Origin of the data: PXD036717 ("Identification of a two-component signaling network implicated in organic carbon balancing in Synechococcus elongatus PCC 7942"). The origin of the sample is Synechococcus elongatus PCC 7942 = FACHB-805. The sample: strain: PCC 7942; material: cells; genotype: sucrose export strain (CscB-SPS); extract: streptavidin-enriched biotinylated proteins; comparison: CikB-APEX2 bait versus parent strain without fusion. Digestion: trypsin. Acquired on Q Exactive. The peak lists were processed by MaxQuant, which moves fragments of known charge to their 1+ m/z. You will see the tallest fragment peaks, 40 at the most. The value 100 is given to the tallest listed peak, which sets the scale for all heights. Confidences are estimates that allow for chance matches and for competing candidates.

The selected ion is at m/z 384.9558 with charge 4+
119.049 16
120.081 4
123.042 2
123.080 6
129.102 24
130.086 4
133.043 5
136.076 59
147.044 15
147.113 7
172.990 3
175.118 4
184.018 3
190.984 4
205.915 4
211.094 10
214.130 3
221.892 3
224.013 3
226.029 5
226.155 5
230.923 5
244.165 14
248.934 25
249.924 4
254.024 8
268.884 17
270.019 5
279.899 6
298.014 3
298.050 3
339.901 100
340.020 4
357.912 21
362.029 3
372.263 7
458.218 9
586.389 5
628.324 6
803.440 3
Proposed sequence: YGRPM[+15.9949]LGC[+57.0215]TIKPK
Confidence: 90%
Other candidates: nothing close
PTMs: oxidation on M5 and carbamidomethylation on C8 | Chemical formula: C67H113N19O18S2 | Precursor error: -0.7 ppm | Explained intensity: 33% | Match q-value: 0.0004 | From protein: Ribulose bisphosphate carboxylase large chain (cbbL, Q31NB3) | Protein positions: 162-174 | Precursor neutral mass: 1535.794 Da | Order not fixed by the main ion series: Y1-L6, G7-C8, T9-I10
Ion assignments:
119.049 16 none
120.081 4 none
123.042 2 none
123.080 6 none
129.102 24 y1-H2O
130.086 4 y1-NH3
133.043 5 immonium C(cam)
136.076 59 immonium Y
147.044 15 none
147.113 7 y1
172.990 3 none
175.118 4 none
184.018 3 none
190.984 4 none
205.915 4 none
211.094 10 none
214.130 3 none
221.892 3 none
224.013 3 none
226.029 5 none
226.155 5 y2-H2O
230.923 5 none
244.165 14 y2
248.934 25 none
249.924 4 none
254.024 8 none
268.884 17 none
270.019 5 none
279.899 6 none
298.014 3 none
298.050 3 none
339.901 100 none
340.020 4 none
357.912 21 none
362.029 3 none
372.263 7 y3
458.218 9 internal GRPM[+15.9949]
586.389 5 y5
628.324 6 none
803.440 3 y7